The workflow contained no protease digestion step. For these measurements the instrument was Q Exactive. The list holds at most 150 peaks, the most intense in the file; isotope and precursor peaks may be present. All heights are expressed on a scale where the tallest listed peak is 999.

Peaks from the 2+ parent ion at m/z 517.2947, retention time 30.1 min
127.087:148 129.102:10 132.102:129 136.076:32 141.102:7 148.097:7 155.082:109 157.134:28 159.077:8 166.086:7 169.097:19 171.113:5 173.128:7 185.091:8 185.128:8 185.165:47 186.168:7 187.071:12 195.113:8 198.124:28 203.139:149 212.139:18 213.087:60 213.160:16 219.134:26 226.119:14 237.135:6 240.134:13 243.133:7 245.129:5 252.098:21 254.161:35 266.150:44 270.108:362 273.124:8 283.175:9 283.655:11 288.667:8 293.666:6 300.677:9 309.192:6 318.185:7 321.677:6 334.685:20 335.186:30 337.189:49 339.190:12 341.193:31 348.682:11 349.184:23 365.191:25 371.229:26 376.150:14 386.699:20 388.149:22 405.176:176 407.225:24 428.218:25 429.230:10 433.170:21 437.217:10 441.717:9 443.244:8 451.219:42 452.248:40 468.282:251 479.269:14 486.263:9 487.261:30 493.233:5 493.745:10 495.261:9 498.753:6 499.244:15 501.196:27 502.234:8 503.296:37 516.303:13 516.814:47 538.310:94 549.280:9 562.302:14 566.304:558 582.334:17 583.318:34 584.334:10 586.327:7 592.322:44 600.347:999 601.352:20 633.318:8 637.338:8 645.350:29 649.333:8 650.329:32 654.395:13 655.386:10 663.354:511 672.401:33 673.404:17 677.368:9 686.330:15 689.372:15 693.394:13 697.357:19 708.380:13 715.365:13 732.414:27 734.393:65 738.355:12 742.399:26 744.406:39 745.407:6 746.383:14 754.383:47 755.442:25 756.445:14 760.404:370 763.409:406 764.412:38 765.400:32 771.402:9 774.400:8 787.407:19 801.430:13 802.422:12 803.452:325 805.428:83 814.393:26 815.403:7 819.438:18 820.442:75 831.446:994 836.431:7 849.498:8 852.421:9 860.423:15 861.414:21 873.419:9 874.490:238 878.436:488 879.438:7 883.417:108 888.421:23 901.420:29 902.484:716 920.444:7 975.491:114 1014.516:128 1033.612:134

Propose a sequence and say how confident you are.
SPRPGAPPAAI (99%)

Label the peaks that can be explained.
{"127.087": "int. PG-CO", "132.102": "y1", "141.102": "int. AP-CO", "155.082": "int. PG", "169.097": "int. AP", "185.091": "b2", "185.128": "y2-H2O", "195.113": "int. PP", "203.139": "y2", "226.119": "int. PGA", "240.134": "int. PAA", "254.161": "int. PR", "266.150": "int. APP", "283.655": "b6^2+", "337.189": "int. APPA", "341.193": "b3", "371.229": "y4", "407.225": "b9-H2O^2+", "468.282": "y5", "479.269": "int. PRPGA", "538.310": "a6", "549.280": "b6-NH3", "566.304": "b6", "645.350": "b7-H2O", "663.354": "b7", "693.394": "y8", "732.414": "a8", "742.399": "b8-H2O", "760.404": "b8", "803.452": "a9", "831.446": "b9", "849.498": "y9", "874.490": "a10", "902.484": "b10"}

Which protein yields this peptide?
Kremen protein 2 (KREMEN2, Q8NCW0), residues 355 to 365.

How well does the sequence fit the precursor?
Calc. m/z 517.2931, error +3.1 ppm.